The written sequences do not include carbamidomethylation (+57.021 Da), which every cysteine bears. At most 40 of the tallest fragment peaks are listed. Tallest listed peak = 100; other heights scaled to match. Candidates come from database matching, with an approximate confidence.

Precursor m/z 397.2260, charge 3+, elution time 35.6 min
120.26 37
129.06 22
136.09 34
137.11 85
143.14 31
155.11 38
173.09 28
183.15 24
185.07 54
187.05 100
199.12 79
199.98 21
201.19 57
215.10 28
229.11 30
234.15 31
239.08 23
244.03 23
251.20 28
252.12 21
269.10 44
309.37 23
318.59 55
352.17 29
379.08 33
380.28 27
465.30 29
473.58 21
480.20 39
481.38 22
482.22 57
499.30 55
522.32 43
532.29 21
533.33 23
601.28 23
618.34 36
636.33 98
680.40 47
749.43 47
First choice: LLDVIHTENK(+8.01)
Certainty: high
Theoretical neutral mass: 1188.6594 Da; Mass error: -2.7 ppm; Intensity explained: 38%; Backbone bonds with an ion: 6 of 9; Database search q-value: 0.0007; From protein: Cyclin-dependent kinase 2 (CDK2, P24941); Location: 66-75; Taxon: Homo sapiens; Neutral mass: 1188.656 Da; Order not fixed by the main ion series: D3-V4, T7-E8
Annotated peaks: y1+ 155.11, y2+ 269.10, y4+ 499.30, y5+ 636.33, y5++ 318.59, y6+ 749.43, y8++ 482.22, y1-H2O+ 137.11, y2-H2O+ 251.20, a2+ 199.12

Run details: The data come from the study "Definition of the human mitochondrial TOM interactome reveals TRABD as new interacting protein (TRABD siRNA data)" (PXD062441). The sample was obtained from Homo sapiens. Sample details: strain: HEK293 Flp-In T-REx; material: whole cell lysate; medium: SILAC DMEM high glucose with 10% dialyzed FBS; time: 72 h after siRNA transfection; silac mix: TRABD siRNA versus non-targeting siRNA. Proteolysis: trypsin. The mass spectrometer used was Orbitrap Ascend, with HCD as the fragmentation method. Fragments were measured at unit resolution, so match them within 0.5 m/z.